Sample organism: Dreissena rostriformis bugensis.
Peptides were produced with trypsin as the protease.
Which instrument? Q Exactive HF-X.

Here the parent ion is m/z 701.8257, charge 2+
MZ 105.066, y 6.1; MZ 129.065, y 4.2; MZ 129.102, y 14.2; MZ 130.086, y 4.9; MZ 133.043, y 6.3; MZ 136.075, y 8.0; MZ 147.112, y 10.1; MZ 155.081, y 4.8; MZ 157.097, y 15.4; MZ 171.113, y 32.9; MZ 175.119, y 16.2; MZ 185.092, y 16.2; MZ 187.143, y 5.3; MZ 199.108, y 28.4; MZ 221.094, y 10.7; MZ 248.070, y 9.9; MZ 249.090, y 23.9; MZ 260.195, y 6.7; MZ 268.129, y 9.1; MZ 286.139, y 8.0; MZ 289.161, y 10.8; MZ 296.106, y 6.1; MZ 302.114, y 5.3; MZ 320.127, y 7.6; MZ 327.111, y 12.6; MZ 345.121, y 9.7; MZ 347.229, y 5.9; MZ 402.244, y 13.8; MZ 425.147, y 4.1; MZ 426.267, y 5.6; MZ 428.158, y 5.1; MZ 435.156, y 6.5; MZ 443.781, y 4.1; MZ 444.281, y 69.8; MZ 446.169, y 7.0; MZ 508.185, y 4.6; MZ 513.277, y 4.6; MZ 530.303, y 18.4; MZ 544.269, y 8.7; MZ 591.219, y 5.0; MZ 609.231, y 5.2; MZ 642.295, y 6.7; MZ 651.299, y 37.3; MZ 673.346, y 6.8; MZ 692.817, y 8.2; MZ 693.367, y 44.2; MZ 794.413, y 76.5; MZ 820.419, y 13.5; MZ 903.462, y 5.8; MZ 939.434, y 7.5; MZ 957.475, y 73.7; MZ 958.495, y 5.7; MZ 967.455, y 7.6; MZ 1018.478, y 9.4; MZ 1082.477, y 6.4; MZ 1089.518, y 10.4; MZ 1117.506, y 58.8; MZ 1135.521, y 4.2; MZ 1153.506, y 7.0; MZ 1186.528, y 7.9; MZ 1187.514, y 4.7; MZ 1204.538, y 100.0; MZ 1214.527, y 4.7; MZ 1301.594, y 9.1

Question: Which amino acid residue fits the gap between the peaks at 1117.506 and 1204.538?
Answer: The difference is 87.032, which corresponds to serine (S), residue mass 87.032.

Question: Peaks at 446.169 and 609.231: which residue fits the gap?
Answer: The interval measures 163.062 and matches tyrosine (Y), residue mass 163.063.

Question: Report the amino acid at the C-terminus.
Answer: Residue: arginine (R).

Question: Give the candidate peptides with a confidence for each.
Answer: TPSC[Carbamidomethyl]YTYQLNR (confidence 99%)

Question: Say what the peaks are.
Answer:
  175.119 y1
  289.161 y2
  402.244 y3
  530.303 y4
  693.367 y5
  794.413 y6
  957.475 y7
  1117.506 y8
  1204.538 y9
  1301.594 y10
  651.299 y10++
  199.108 b2
  286.139 b3
  446.169 b4
  609.231 b5
  513.277 y4-NH3
  1186.528 y9-H2O
  1187.514 y9-NH3
  642.295 y10-H2O++
  268.129 b3-H2O
  428.158 b4-H2O
  591.219 b5-H2O
  171.113 a2
  692.817 prec-H2O++
  157.097 PS-CO internal
  185.092 PS internal
  248.070 SC[Carbamidomethyl] internal
  327.111 PSC[Carbamidomethyl]-H2O internal
  345.121 PSC[Carbamidomethyl] internal
  425.147 C[Carbamidomethyl]YT internal
  508.185 PSC[Carbamidomethyl]Y internal
  133.043 C(cam) immonium
  136.075 Y immonium